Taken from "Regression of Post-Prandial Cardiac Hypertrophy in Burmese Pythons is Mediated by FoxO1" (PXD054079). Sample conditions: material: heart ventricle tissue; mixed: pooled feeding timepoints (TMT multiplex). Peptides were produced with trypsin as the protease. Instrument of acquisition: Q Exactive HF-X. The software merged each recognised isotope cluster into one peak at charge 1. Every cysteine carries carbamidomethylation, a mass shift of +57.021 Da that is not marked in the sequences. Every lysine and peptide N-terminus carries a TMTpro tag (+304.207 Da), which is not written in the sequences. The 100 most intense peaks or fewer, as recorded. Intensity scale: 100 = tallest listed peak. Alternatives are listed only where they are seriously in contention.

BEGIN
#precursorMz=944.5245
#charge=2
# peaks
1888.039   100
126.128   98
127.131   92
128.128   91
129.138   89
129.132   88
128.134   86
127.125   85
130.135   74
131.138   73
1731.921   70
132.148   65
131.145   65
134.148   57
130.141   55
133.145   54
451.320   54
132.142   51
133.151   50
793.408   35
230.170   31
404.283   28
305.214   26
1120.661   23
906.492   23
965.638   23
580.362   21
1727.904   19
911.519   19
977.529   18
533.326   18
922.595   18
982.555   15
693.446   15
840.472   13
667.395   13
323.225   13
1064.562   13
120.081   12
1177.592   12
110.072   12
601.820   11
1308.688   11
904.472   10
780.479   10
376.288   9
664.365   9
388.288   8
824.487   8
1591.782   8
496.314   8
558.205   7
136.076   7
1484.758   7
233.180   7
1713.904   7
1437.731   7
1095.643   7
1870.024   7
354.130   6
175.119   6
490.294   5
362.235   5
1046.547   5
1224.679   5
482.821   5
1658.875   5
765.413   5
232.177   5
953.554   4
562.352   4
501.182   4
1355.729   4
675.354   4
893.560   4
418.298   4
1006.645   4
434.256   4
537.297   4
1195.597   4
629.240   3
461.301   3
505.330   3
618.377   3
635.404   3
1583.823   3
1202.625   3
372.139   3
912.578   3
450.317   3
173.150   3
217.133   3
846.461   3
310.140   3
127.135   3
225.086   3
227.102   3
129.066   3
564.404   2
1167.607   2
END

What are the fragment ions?
451.32 y1 +K, 580.36 y2 +E, 693.45 y3 +L, 824.49 y4 +M, 911.52 y5 +S, 982.56 y6 +A, 1095.64 y7 +I, 1224.68 y8 +E, 1355.73 y9 +M, 1484.76 y10 +E, 404.28 b1 +V, 533.33 b2 +E, 664.37 b3 +M, 793.41 b4 +E, 906.49 b5 +I, 977.53 b6 +A, 1064.56 b7 +S, 1195.60 b8 +M, 1308.69 b9 +L, 1437.73 b10 +E, 562.35 y2-H2O, 1046.55 b7-H2O, 1177.59 b8-H2O, 376.29 a1, 505.33 a2, 765.41 a4, 1167.61 a8, 1888.04 p, 305.21 tag ion, 126.13 reporter ion, 127.13 reporter ion, 127.13 reporter ion, 127.14 reporter ion, 128.13 reporter ion, 128.13 reporter ion, 129.13 reporter ion, 129.14 reporter ion, 130.14 reporter ion, 130.14 reporter ion, 131.14 reporter ion, 131.15 reporter ion, 132.14 reporter ion, 132.15 reporter ion, 133.15 reporter ion, 133.15 reporter ion, 134.15 reporter ion

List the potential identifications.
VEMEIASMLEK
How sure: 0.99

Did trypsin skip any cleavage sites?
No, none.

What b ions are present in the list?
b1, b2, b3, b4, b5, b6, b7, b8, b9 and b10.

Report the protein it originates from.
Tropomodulin-1 isoform X2 (TMOD1, A0A9F5JAH7), residues 297 to 307.